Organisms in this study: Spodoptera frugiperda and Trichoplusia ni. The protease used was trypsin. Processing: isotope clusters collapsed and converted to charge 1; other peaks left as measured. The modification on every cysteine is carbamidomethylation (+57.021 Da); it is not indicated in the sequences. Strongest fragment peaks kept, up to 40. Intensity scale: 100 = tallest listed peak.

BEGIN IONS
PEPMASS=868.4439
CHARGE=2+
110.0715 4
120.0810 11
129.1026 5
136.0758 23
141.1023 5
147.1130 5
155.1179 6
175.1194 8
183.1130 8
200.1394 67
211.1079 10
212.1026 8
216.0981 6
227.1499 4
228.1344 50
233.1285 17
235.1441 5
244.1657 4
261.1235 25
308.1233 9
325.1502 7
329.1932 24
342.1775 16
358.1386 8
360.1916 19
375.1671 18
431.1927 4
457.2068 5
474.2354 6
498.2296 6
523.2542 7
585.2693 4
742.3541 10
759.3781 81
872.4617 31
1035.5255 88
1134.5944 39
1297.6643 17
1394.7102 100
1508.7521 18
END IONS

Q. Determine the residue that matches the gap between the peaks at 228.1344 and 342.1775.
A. The peaks are 114.0431 apart, matching asparagine (N) with residue mass 114.0429.

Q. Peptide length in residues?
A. Its length is 15 residues.

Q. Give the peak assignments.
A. 175.1194 -> y1 +R, 329.1932 -> y3 +GP, 759.3781 -> y7, 872.4617 -> y8 +L, 1035.5255 -> y9 +Y, 1134.5944 -> y10 +V, 1297.6643 -> y11 +Y, 1394.7102 -> y12 +P, 1508.7521 -> y13 +N, 228.1344 -> b2 +NI, 342.1775 -> b3 +N, 498.2296 -> y5-NH3, 742.3541 -> y7-NH3, 211.1079 -> b2-NH3, 325.1502 -> b3-NH3, 585.2693 -> b5-NH3, 200.1394 -> a2, 212.1026 -> internal NP, 233.1285 -> internal PY-CO, 261.1235 -> internal PY, 360.1916 -> internal PYV, 375.1671 -> internal NPY, 431.1927 -> internal PFGE, 474.2354 -> internal NPYV, 523.2542 -> internal PYVY, 120.0810 -> F immonium, 136.0758 -> Y immonium

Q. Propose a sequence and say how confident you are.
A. NINPYVYLPFGEGPR [99%]

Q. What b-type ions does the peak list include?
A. b2 and b3.

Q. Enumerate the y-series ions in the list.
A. y1, y3, y7, y8, y9, y10, y11, y12 and y13.